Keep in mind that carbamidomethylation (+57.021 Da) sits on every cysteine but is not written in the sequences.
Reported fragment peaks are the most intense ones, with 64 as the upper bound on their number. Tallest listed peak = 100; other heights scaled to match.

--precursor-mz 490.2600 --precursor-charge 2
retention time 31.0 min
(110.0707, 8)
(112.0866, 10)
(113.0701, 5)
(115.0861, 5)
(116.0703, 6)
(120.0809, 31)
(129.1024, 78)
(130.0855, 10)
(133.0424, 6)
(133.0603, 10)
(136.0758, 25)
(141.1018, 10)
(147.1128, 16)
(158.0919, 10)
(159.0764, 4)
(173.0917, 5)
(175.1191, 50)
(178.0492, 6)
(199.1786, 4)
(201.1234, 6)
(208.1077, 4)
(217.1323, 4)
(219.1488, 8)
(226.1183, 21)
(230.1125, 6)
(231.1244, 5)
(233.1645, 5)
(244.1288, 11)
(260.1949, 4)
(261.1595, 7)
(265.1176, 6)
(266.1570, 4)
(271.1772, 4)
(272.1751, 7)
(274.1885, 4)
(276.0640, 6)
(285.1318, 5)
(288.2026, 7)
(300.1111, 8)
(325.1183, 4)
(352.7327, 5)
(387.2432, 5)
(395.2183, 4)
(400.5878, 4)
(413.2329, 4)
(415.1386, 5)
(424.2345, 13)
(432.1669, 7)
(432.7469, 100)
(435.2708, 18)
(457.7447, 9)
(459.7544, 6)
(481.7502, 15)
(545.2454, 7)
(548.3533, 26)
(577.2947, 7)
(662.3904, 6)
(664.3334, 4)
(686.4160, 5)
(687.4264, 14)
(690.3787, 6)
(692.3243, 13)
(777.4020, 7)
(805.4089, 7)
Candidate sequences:
#1 DCRIFLR | confident, 99%
PTMs: only the fixed ones
Chemical formula: C42H70N14O11S
Monoisotopic mass: 978.5069 Da
Share of listed intensity explained: 52%
Precursor neutral mass: 978.505 Da
Order taken from the database: none
Fragment matches: 432.7469 = y6²⁺, 175.1191 = y1, 120.0809 = immonium F, 548.3533 = y4, 435.2708 = y3, 481.7502 = parent-NH3²⁺, 687.4264 = y5-NH3, 424.2345 = y6-NH3²⁺, 692.3243 = b5, 158.0919 = y1-NH3, 112.0866 = immonium R-NH3, 577.2947 = internal-CRIF, 777.4020 = a6, 805.4089 = b6, 288.2026 = y2, 261.1595 = internal-IF, 545.2454 = b4, 432.1669 = b3, 133.0424 = immonium C(cam), 276.0640 = b2, 415.1386 = b3-NH3, 233.1645 = internal-IF-CO, 352.7327 = y5²⁺, 271.1772 = y2-NH3

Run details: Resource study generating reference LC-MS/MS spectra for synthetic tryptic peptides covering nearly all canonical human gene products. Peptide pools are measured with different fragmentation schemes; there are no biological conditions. Conditions of this sample: run type: standard. Frag. method: HCD. Sample: chemically synthesised peptides.